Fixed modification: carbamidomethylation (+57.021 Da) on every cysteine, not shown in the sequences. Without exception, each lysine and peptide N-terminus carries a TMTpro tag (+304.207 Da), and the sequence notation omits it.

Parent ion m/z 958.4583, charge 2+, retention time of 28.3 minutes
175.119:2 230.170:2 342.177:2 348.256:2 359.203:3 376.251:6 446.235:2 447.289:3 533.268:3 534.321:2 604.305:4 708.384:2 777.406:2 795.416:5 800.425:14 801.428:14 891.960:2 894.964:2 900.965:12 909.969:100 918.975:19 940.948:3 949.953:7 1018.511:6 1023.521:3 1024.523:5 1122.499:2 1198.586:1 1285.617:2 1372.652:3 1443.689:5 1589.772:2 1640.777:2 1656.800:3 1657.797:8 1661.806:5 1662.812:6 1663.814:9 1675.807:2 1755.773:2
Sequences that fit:
* AASSSSPGS[Phospho]PVASSPSR (prob. 99%)
Modified residues: phosphorylation on S9 | Calculated monoisotopic mass: 1914.9009 Da | Precursor error: +0.6 ppm | Bond coverage: 11 of 16 | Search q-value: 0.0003 | Protein match: Golgi-specific brefeldin A-resistance guanine nucleotide exchange factor 1 (GBF1, Q92538) | Protein's organism: Homo sapiens | Precursor neutral mass: 1914.902 Da | Order not shown by the fragments: P7-S9, P10-V11, P15-S16
Explained peaks: 175.119 y1, 359.203 y3, 446.235 y4, 533.268 y5, 604.305 y6, 800.425 y8, 376.251 b1, 447.289 b2, 534.321 b3, 708.384 b5, 795.416 b6, 342.177 y3-NH3, 1023.521 y11-H3PO4, 777.406 b6-H2O, 1018.511 b9-H3PO4, 348.256 a1, 801.428 y8 M+1

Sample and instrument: Organism(s): Homo sapiens. Experimental condition: run type: fraction series; extract: Fe-NTA phosphopeptide enrichment; fraction: 9. The proteins had been digested by trypsin. MS instrument: Orbitrap Ascend | fragmentation: HCD.